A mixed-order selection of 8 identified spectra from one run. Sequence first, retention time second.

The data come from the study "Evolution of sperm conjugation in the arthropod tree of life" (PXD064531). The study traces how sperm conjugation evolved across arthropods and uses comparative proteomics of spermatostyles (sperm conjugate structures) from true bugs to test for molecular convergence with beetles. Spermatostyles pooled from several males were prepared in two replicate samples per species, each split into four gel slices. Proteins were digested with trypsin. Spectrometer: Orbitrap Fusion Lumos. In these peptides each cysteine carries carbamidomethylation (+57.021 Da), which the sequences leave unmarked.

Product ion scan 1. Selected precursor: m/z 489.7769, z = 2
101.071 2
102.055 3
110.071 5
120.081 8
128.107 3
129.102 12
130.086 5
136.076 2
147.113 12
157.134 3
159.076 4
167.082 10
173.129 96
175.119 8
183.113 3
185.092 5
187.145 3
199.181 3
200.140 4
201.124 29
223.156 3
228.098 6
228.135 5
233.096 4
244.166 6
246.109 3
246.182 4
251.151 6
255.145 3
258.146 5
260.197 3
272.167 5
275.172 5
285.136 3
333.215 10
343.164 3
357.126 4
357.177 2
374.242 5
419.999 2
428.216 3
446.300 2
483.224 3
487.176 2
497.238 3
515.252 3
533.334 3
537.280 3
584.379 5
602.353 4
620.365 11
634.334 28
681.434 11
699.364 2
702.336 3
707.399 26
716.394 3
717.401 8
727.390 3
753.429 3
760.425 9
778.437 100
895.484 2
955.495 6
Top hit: SIASSSLSVK (confident)
Annotation:
- y8, 778.437
- a2, 173.129
- b2, 201.124
- y7, 707.399
- y1-H2O, 129.102
- y1, 147.113
- y6, 620.365
- y3, 333.215
- y8-H2O, 760.425
- internal ASS-H2O, 228.098
- a3, 244.166
- y1-NH3, 130.086
- internal AS, 159.076
- y2, 246.182
- y6-H2O, 602.353
- b6-H2O, 515.252
- y5, 533.334
- internal ASS, 246.109
- b2-H2O, 183.113
- b5-H2O, 428.216
- y4, 446.300
Probably co-isolated: HLSSGSTDPPLVAGK, charge 3, m/z 489.26; its peaks: b2 251.151, y3 275.172, y4 374.242, y6 584.379, y7 681.434
tR = 46.6 min

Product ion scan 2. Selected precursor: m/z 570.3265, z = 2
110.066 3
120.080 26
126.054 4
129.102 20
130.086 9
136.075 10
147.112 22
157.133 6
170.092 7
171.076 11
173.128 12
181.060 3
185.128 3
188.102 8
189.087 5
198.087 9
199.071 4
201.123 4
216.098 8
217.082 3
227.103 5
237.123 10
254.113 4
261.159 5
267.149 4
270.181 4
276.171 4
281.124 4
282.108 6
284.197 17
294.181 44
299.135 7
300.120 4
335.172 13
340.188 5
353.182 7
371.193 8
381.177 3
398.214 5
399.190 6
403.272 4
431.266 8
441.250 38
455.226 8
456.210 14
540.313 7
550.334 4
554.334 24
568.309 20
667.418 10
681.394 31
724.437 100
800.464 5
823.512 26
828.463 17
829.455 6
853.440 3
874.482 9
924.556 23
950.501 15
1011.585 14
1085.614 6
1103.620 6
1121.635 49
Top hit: QSTVGLLFFK (confident)
Annotation:
- y6, 724.437
- y2, 294.181
- y3, 441.250
- b7-H2O, 681.394
- immonium F, 120.080
- y7, 823.512
- y4, 554.334
- y8, 924.556
- y1, 147.112
- y1-H2O, 129.102
- b6-H2O, 568.309
- internal GLL, 284.197
- b8-H2O, 828.463
- y9, 1011.585
- b5-NH3, 456.210
- internal TV-CO, 173.128
- internal ST-H2O, 171.076
- y5, 667.418
- y1-NH3, 130.086
- b2-H2O, 198.087
- b5-H2O, 455.226
- internal GLLF, 431.266
- b2, 216.098
- a2, 188.102
- b3-H2O, 299.135
- b4-NH3, 399.190
- internal LF, 261.159
- internal ST, 189.087
- y2-H2O, 276.171
- b3-NH3, 300.120
- b2-NH3, 199.071
- internal TV, 201.123
- internal VGL, 270.181
tR = 92.5 min

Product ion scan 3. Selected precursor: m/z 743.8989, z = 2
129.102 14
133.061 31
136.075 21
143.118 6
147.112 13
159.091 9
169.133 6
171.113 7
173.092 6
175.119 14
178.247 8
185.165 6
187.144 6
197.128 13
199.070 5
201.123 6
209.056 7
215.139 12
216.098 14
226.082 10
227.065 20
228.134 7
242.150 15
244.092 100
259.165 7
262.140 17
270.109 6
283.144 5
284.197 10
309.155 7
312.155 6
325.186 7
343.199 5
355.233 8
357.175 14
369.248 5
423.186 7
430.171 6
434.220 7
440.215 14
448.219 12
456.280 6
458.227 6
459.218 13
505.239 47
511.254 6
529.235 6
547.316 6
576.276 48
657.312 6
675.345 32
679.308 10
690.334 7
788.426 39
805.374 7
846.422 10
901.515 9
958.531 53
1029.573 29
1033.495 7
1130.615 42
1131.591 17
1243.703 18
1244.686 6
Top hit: DQLTAGILVAGWDK (confident)
Annotation:
- b2, 244.092
- y9, 958.531
- y5, 576.276
- y4, 505.239
- y11, 1130.615
- y7, 788.426
- y6, 675.345
- y10, 1029.573
- b2-NH3, 227.065
- y12, 1243.703
- y2, 262.140
- internal QL, 242.150
- a2, 216.098
- b3, 357.175
- y1-H2O, 129.102
- b4-H2O, 440.215
- internal LT-H2O, 197.128
- y1, 147.112
- y3, 448.219
- internal LT, 215.139
- b2-H2O, 226.082
- internal GIL, 284.197
- immonium W, 159.091
- y8, 901.515
- internal AGIL, 355.233
- internal QLT-H2O, 325.186
- internal VAG, 228.134
- internal GI, 171.113
- internal GI-CO, 143.118
- b4, 458.227
- b5-H2O, 511.254
- internal LT-CO, 187.144
- internal TA, 173.092
- internal AGWD, 430.171
- internal QLT, 343.199
tR = 98.6 min

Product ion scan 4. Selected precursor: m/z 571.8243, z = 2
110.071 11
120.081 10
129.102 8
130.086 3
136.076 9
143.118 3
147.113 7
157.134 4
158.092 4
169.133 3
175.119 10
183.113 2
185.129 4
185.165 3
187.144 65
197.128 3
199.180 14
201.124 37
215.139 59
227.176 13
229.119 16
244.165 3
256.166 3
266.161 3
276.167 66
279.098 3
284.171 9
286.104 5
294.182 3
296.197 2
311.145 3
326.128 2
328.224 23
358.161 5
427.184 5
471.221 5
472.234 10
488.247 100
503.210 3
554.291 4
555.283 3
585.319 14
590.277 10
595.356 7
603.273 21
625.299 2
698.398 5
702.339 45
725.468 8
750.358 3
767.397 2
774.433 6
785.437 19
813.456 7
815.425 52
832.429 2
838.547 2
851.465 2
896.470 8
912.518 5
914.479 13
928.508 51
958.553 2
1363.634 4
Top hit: TLLLVDPDTR (confident)
Annotation:
- y4, 488.247
- y2, 276.167
- a2, 187.144
- b2, 215.139
- y7, 815.425
- y8, 928.508
- y6, 702.339
- b3, 328.224
- y5, 603.273
- internal LL-CO, 199.180
- internal LL, 227.176
- y1, 175.119
- y4-NH3, 471.221
- internal VDPD, 427.184
- y1-NH3, 158.092
- b2-H2O, 197.128
Probably co-isolated: DLESIIGMHK, charge 2, m/z 571.80; its peaks: y1 147.113, b2 229.119, y2 284.171, b3 358.161, y4 472.234, y5 585.319, y6 698.398, y7 785.437, y8 914.479
tR = 76.1 min

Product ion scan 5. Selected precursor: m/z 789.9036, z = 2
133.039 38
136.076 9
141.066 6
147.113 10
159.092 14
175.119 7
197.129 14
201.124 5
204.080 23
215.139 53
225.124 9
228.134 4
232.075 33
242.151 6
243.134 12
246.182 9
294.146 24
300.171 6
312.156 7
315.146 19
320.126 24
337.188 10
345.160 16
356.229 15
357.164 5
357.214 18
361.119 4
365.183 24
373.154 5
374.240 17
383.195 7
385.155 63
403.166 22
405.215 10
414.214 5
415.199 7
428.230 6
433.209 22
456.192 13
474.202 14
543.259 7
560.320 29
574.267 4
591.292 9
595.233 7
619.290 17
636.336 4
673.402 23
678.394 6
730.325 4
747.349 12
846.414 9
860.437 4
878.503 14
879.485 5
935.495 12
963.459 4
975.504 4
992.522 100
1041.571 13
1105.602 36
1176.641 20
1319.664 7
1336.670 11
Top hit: EICAIGFDLWQVK (confident)
Annotation:
- y8, 992.522
- b3-H2O, 385.155
- a2, 215.139
- y9, 1105.602
- internal CA, 232.075
- y4, 560.320
- internal GFD, 320.126
- y5, 673.402
- internal CA-CO, 204.080
- internal IGFD, 433.209
- b3, 403.166
- y10, 1176.641
- internal WQ, 315.146
- y3-NH3, 357.214
- y3, 374.240
- internal ICA, 345.160
- y3-H2O, 356.229
- b4, 474.202
- immonium W, 159.092
- b4-H2O, 456.192
- b2, 243.134
- y7, 935.495
- y11, 1336.670
- y1, 147.113
- y2, 246.182
- b2-H2O, 225.124
- internal DLW, 415.199
- internal DLWQ, 543.259
- internal AIG, 242.151
- internal LWQ, 428.230
- internal LW, 300.171
- internal WQV, 414.214
- internal QV, 228.134
tR = 105.5 min

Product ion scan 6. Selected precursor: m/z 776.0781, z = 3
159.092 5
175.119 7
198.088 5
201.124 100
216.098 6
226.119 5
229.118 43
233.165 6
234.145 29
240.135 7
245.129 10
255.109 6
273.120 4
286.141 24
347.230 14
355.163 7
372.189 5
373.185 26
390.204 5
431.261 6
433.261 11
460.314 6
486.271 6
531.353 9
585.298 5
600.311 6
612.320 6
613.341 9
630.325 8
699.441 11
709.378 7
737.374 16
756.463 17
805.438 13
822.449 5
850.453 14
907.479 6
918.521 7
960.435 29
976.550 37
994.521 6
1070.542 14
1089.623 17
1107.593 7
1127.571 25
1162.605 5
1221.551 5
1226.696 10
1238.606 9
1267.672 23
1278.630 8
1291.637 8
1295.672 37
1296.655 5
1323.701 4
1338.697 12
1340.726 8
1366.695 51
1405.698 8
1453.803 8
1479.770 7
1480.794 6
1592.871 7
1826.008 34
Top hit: DLGSQPFQLNHLGYGPAALISK (confident)
Annotation:
- a2, 201.124
- b2, 229.118
- y10, 976.550
- y17, 1826.008
- y2, 234.145
- internal QPF, 373.185
- b3, 286.141
- y11, 1089.623
- y8, 756.463
- internal PFQLNH, 737.374
- y3, 347.230
- y7, 699.441
- internal PF, 245.129
- y12, 1226.696
- y5, 531.353
- y13, 1340.726
- b4-H2O, 355.163
- internal PAA, 240.135
- internal GSQ-H2O, 255.109
- y4, 460.314
- internal PFQLN, 600.311
- internal SQ, 216.098
- internal PFQL, 486.271
- internal QP, 226.119
- internal SQ-H2O, 198.088
- internal GSQ, 273.120
- y13-NH3, 1323.701
tR = 98.0 min

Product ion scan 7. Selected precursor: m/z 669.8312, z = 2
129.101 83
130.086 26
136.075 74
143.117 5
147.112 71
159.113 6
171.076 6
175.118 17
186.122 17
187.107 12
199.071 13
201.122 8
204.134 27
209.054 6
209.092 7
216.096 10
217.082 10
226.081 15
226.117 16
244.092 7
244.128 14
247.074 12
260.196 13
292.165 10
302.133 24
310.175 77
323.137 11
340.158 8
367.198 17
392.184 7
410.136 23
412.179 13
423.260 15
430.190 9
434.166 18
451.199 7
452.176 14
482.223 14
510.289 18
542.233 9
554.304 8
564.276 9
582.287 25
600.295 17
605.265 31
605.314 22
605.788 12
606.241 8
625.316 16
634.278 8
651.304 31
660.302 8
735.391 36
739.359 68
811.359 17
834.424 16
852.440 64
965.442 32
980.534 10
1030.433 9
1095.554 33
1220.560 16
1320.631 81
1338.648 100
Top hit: ENDKLNDSLYK (confident)
Annotation:
- parent, 1338.648
- y1-H2O, 129.101
- y2, 310.175
- immonium Y, 136.075
- y1, 147.112
- y6, 739.359
- y7, 852.440
- y9, 1095.554
- y1-NH3, 130.086
- b5-H2O, 582.287
- y10++, 605.314
- y4, 510.289
- b7-H2O, 811.359
- b5, 600.295
- y5, 625.316
- y7-H2O, 834.424
- b2-H2O, 226.081
- y3, 423.260
- internal DK, 244.128
- y2-H2O, 292.165
- y8, 980.534
- a2, 216.096
- internal LNDS, 430.190
- internal SL, 201.122
- b2, 244.092
tR = 43.7 min

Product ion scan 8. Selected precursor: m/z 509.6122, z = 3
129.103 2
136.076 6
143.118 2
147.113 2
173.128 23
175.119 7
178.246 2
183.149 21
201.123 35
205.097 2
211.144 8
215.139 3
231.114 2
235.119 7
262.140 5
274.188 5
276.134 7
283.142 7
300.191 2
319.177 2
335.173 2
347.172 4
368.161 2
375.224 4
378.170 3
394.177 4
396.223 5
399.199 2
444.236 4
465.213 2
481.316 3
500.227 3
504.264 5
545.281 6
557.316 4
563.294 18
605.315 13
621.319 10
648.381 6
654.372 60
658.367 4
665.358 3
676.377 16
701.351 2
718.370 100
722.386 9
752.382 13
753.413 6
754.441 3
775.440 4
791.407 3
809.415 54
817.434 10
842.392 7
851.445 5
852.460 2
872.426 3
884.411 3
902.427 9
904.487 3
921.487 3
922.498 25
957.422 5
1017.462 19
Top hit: HPSAIGIVFTEIDK (confident)
Annotation:
- b6, 563.294
- b7, 676.377
- y5, 605.315
- y6, 752.382
- b2, 235.119
- b6-H2O, 545.281
- a7, 648.381
- y7, 851.445
- y2, 262.140
- y4, 504.264
- y3, 375.224
- b8, 775.440
- b7-H2O, 658.367
- y1, 147.113
- y1-H2O, 129.103
tR = 91.0 min